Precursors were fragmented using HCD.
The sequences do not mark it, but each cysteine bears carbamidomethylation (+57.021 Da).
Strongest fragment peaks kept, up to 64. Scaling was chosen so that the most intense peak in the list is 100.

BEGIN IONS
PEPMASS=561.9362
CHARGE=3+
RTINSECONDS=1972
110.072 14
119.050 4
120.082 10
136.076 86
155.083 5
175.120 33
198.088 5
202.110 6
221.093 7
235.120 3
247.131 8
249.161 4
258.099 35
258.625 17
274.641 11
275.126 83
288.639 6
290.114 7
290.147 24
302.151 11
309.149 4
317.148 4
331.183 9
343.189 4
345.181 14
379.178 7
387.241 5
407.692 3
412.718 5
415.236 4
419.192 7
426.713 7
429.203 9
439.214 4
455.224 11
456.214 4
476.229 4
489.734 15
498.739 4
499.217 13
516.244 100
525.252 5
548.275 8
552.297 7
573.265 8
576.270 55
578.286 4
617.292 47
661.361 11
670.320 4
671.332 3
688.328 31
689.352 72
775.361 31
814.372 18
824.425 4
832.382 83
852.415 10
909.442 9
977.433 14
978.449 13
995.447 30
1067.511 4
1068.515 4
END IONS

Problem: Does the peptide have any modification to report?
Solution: No modifications to list.

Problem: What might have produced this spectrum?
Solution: HHPGFLYGSATPEDR, probability 99%

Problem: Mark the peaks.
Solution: y1 175.120, y2 290.147, y3 419.192, y4 516.244, y4(2+) 258.625, y5 617.292, y5(2+) 309.149, y6 688.328, y7 775.361, y8 832.382, y9 995.447, b2 275.126, b4 429.203, b5 576.270, b5(2+) 288.639, b6 689.352, b6(2+) 345.181, b7 852.415, b7(2+) 426.713, b8 909.442, b8(2+) 455.224, b9(2+) 498.739, b10 1067.511, y4-NH3 499.217, y6-H2O 670.320, y7-H2O(2+) 379.178, y8-H2O 814.372, y8-H2O(2+) 407.692, y9-H2O 977.433, b9-H2O(2+) 489.734, b10-H2O(2+) 525.252, a2 247.131, a5 548.275, a6 661.361, a7 824.425, internal-PG 155.083, internal-YG 221.093, internal-HP 235.120, internal-PGF 302.151, internal-GSAT 317.148, internal-PGFL 415.236, internal-HPGF 439.214, immonium H 110.072, immonium F 120.082, immonium Y 136.076, b10 iso1 1068.515

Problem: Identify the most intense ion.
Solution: m/z 516.244 is assigned as y4, that is, the last 4 residues (PEDR), charge 1+.

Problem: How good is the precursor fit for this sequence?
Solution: With a calculated m/z of 561.9340, the error comes to +3.9 ppm.